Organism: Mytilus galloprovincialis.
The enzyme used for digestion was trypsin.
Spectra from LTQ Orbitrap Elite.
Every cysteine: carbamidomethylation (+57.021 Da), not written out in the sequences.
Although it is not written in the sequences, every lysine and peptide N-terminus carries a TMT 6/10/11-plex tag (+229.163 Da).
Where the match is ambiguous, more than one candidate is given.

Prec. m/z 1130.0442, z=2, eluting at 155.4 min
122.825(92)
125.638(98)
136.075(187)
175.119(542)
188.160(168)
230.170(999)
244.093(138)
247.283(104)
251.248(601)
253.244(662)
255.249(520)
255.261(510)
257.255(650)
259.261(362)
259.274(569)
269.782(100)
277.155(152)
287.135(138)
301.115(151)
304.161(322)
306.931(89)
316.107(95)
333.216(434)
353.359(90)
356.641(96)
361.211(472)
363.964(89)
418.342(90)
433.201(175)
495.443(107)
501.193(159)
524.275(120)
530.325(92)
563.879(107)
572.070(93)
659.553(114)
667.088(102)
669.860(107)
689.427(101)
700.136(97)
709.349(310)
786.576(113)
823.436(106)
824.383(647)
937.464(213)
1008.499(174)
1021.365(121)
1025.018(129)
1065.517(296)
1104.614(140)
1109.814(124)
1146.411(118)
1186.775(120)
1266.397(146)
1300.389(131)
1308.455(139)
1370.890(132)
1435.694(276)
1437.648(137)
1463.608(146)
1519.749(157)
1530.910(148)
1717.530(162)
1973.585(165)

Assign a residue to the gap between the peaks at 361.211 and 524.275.
The spacing comes out at 163.064. That corresponds to tyrosine (Y), residue mass 163.063.

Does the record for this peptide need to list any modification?
None to report.

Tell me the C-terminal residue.
Arginine, R.

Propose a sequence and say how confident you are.
MYGQDLAADNEIYLEER
Probability correct: 99%

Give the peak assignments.
y1 175.12; y2 304.16; y3 433.20; y8 1065.52; y12 1435.69; b1 361.21; b2 524.28; b4 709.35; b5 824.38; b6 937.46; b7 1008.50; b11 1437.65; y2-NH3 287.14; a1 333.22; GQD internal 301.12; Y immonium 136.08; tag ion 230.17

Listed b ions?
b1, b2, b4, b5, b6, b7 and b11.

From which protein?
Hemicentin (MGAL_10B047027, A0A8B6FU41), residues 2767 to 2783.

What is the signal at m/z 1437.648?
The signal at m/z 1437.648 is annotated b11: the first 11 residues (MYGQDLAADNE), charge 1+.

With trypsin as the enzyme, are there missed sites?
The peptide contains none.